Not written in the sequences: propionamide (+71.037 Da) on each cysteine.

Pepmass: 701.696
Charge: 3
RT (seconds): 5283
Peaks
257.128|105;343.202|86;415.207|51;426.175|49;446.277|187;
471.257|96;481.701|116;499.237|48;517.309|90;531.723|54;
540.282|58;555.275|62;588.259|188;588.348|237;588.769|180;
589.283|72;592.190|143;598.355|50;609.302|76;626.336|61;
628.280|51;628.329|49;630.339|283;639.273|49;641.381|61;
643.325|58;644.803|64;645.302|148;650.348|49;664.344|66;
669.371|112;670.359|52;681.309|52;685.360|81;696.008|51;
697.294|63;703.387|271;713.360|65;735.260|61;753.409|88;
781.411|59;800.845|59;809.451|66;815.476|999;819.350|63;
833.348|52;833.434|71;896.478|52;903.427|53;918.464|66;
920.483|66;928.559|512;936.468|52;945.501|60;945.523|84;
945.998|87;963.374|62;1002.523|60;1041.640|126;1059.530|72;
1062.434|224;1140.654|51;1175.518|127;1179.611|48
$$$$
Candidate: TIQQCCENILLNAAWLK, probability 0.99
Formula: C92H151N25O27S2; Calculated mass: 2102.0653 Da; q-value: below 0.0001; Protein: Puromycin-sensitive aminopeptidase (NPEPPS, P55786); Position in protein: 883-899; Species: Homo sapiens; Neutral mass: 2102.066 Da; Order not shown by the fragments: T1-Q3, E7-N8, L11-N12, W15-K17
Assigned peaks: 446.28 -> y_3+; 517.31 -> y_4+; 588.35 -> y_5+; 815.48 -> y_7+; 928.56 -> y_8+; 1041.64 -> y_9+; 343.20 -> b_3+; 471.26 -> b_4+; 645.30 -> b_5+; 819.35 -> b_6+; 1062.43 -> b_8+; 1175.52 -> b_9+; 685.36 -> y_6-NH3+; 936.47 -> y_15-NH3++; 628.28 -> b_5-NH3+

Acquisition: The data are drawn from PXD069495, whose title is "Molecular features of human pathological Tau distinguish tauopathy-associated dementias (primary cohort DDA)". The analysed material came from Homo sapiens. Sample details: material: cerebral cortex; clinical group: chronic traumatic encephalopathy; extract: sarkosyl-insoluble fraction. Protease for the digest: trypsin. Recorded on timsTOF Pro.